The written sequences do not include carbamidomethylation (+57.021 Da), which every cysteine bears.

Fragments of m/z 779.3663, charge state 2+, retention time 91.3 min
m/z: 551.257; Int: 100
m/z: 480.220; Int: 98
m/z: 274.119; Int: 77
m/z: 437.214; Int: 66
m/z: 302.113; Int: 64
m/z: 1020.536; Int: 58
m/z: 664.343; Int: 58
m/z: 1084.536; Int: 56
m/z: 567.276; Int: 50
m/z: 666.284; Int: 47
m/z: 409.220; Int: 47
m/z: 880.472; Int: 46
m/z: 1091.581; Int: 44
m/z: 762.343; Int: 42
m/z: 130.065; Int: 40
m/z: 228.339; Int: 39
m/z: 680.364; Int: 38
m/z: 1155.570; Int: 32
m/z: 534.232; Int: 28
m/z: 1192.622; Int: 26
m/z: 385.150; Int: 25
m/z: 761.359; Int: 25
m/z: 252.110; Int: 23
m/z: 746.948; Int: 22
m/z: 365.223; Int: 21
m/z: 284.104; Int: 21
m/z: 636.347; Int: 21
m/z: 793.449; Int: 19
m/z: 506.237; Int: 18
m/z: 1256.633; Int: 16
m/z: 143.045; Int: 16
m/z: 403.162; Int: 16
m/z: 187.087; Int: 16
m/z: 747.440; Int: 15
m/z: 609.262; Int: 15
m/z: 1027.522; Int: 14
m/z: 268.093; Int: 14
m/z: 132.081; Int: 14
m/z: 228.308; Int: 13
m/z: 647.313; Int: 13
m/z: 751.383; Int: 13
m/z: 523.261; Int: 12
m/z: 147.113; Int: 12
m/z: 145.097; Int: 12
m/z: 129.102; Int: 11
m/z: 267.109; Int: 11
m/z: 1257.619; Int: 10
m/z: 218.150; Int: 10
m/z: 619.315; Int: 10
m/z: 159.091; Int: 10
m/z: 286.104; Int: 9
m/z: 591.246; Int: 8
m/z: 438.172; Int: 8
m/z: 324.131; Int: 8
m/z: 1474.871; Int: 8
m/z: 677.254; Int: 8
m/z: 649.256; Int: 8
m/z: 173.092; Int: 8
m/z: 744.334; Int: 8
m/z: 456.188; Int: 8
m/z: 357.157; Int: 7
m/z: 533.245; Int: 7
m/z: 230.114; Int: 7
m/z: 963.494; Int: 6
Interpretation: DWTAGM(+15.99)SLLSDFAK
Confidence in the match: secure
Modifications: oxidation on M6
Elemental formula: C69H104N16O23S
Calculated monoisotopic mass: 1556.7181 Da
Precursor mass error: -0.0 ppm
Intensity explained: 42%
Bonds covered: 11 of 13
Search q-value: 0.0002
Matched peaks:
| m/z | ion |
|---|---|
| 274.119 | a2 |
| 302.113 | b2 |
| 1020.536 | y10-CH4SO |
| 1084.536 | y10 |
| 567.276 | y5 |
| 880.472 | y8 |
| 1091.581 | y11-CH4SO |
| 680.364 | y6 |
| 1155.570 | y11 |
| 1192.622 | y12-CH4SO |
| 385.150 | b3-H2O |
| 365.223 | y3 |
| 284.104 | b2-H2O |
| 793.449 | y7 |
| 1256.633 | y12 |
| 403.162 | b3 |
| 1027.522 | y9 |
| 147.113 | y1 |
| 129.102 | y1-H2O |
| 218.150 | y2 |
| 159.091 | W immonium |
| 456.188 | b4-H2O |
| 230.114 | int(TAG) |

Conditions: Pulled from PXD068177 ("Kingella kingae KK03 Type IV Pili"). The origin of the sample is Kingella kingae PYKK081. The sample: strain: KK03; genotype: wild type; material: purified type IV pili; medium: chocolate agar. For digestion, trypsin was used. The instrument used was Orbitrap Exploris 480.